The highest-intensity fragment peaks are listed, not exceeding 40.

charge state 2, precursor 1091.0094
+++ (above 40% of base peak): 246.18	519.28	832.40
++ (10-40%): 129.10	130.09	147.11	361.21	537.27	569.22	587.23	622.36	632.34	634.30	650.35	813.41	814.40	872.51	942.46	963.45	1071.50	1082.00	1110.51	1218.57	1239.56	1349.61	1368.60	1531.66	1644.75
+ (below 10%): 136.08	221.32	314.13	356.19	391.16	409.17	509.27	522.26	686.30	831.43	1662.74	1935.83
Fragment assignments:
y1 +K: 147.11
y2 +V: 246.18
y3 +D: 361.21
y5 +GT: 519.28
y6 +D: 634.30
y8 +PT: 832.40
y9 +M: 963.45
y10 +F: 1110.51
y11 +E: 1239.56
y12 +E: 1368.60
y13 +Y: 1531.66
y14 +I: 1644.75
b5: 537.27
b6 +I: 650.35
b7 +Y: 813.41
b8 +E: 942.46
b9 +E: 1071.50
b10 +F: 1218.57
b11 +M: 1349.61
b14 +PTD: 1662.74
b17 +GTD: 1935.83
y1-H2O: 129.10
y1-NH3: 130.09
y8-H2O: 814.40
b4-H2O: 356.19
b6-H2O: 632.34
a5: 509.27
a6: 622.36
precursor-H2O²⁺: 1082.00
PTD internal: 314.13
TGSY internal: 409.17
YEEF internal: 569.22
PTDGTD internal: 587.23
immonium Y: 136.08
First choice: KTGSYIYEEFMPTDGTDVK, firm
Mods: none; Monoisotopic mass: 2179.9984 Da; Mass error: +2.7 ppm; Matched intensity: 93%; Measured neutral mass: 2180.004 Da; Order taken from the database: K1-Y5, P12-T13, G15-T16

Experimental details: The sample analysed here came from Homo sapiens. Conditions of this sample: material: bladder tissue; method: LC-MS/MS, Q Exactive HF. The protein sample was treated with trypsin for digestion. Frag. method: HCD.